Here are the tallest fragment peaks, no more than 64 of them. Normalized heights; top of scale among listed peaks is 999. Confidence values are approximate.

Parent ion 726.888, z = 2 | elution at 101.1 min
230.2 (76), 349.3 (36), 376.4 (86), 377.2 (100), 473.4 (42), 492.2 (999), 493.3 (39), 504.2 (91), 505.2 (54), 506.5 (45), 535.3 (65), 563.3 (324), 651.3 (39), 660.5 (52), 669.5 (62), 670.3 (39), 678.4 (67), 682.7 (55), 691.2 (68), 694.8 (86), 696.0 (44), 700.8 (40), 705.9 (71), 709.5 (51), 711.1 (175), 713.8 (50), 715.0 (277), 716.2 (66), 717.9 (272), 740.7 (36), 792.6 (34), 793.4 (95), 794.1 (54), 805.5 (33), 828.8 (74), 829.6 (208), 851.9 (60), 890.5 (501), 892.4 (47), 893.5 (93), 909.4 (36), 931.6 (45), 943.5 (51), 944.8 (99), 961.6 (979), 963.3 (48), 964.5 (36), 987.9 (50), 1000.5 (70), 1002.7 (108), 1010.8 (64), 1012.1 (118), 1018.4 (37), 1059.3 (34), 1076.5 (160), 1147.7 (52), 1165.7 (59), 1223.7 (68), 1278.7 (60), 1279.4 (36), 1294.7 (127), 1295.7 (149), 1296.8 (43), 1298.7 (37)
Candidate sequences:
#1 (tmt)-FDAPPSSSFLR - firm
Mods: a TMT 6/10/11-plex tag on the N-terminus | Elemental formula: C64[13C]4H102N15[15N]O19 | Monoisotopic mass: 1451.7612 Da | Matched intensity: 55% | Bonds covered: 8 of 10 | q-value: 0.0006 | From protein: Ion-transporting P-type ATPase (PAPYR_935, A0ABQ8UT67) | Protein positions: 118-128
Annotated peaks:
230.2 76 unknown
349.3 36 a1
376.4 86 unknown
377.2 100 b1
473.4 42 unknown
492.2 999 b2
493.3 39 b2 M+1
504.2 91 unknown
505.2 54 unknown
506.5 45 unknown
535.3 65 a3
563.3 324 b3
651.3 39 unknown
660.5 52 b4
669.5 62 unknown
670.3 39 unknown
678.4 67 y6-H2O
682.7 55 unknown
691.2 68 unknown
694.8 86 unknown
696.0 44 unknown
700.8 40 unknown
705.9 71 unknown
709.5 51 unknown
711.1 175 unknown
713.8 50 unknown
715.0 277 unknown
716.2 66 unknown
717.9 272 parent-H2O²⁺
740.7 36 unknown
792.6 34 unknown
793.4 95 y7
794.1 54 unknown
805.5 33 unknown
828.8 74 unknown
829.6 208 unknown
851.9 60 unknown
890.5 501 y8
892.4 47 unknown
893.5 93 unknown
909.4 36 unknown
931.6 45 b7
943.5 51 y9-H2O
944.8 99 unknown
961.6 979 y9
963.3 48 unknown
964.5 36 unknown
987.9 50 unknown
1000.5 70 b8-H2O
1002.7 108 unknown
1010.8 64 unknown
1012.1 118 unknown
1018.4 37 b8
1059.3 34 unknown
1076.5 160 y10
1147.7 52 unknown
1165.7 59 b9
1223.7 68 unknown
1278.7 60 b10
1279.4 36 unknown
1294.7 127 unknown
1295.7 149 unknown
1296.8 43 unknown
1298.7 37 unknown

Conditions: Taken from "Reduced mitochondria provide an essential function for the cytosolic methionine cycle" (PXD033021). Origin (species): Paratrimastix pyriformis. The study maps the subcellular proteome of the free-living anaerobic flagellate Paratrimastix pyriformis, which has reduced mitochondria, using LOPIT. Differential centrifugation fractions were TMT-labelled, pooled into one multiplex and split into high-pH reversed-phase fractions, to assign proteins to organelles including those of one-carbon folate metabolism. Sample details: material: cells; tmt channels: differential centrifugation subcellular fractions (LOPIT). The enzyme used for digestion was trypsin. Setup: Orbitrap Fusion, CID. Fragment masses are of low resolution, good to about 0.5 m/z.